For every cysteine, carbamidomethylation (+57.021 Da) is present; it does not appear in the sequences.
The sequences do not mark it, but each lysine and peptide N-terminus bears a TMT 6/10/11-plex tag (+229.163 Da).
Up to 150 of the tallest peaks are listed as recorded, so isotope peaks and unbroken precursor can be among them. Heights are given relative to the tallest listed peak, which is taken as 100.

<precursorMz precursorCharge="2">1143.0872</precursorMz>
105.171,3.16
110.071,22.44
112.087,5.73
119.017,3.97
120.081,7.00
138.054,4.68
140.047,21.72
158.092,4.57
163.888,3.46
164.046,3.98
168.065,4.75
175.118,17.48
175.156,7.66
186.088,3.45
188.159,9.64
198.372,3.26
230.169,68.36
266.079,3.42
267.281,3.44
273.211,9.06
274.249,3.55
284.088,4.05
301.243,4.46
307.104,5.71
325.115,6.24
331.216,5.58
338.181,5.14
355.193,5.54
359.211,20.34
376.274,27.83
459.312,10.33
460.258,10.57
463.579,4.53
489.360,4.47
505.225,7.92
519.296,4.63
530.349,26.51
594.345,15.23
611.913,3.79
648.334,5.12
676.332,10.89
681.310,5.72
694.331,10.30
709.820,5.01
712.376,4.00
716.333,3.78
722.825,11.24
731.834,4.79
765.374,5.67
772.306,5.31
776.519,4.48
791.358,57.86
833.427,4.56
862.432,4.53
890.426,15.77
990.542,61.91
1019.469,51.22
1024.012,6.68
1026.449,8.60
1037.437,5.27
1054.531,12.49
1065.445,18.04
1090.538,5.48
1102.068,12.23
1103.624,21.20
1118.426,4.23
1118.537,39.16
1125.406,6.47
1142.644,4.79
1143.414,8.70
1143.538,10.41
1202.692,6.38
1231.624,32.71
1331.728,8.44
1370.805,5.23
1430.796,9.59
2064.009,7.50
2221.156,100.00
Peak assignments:
mz,ion
376.274,y1
594.345,y3
1054.531,y7
359.211,b1
460.258,b2
676.332,b4
791.358,b5
890.426,b6
1019.469,b7
1118.537,b8
1231.624,b9
459.312,y2-CH4SO
530.349,y3-CH4SO
990.542,y7-CH4SO
1103.624,y8-CH4SO
1202.692,y9-CH4SO
1331.728,y10-CH4SO
1430.796,y11-CH4SO
331.216,a1
519.296,a3
648.334,a4
862.432,a6
1090.538,a8
120.081,immonium F
230.169,tag ion
Putative peptide: ETSEDVEVLPTFDAM[Oxidation]K
Estimated confidence: very high
Molecular formula: C94[13C]8H163N19[15N]2O35S; Theoretical neutral mass: 2284.1550 Da; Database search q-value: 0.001

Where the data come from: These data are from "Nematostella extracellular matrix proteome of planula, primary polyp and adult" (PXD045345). The sample material stems from Nematostella vectensis. Proteolytic enzyme: trypsin. Mass spectrometer: Q Exactive.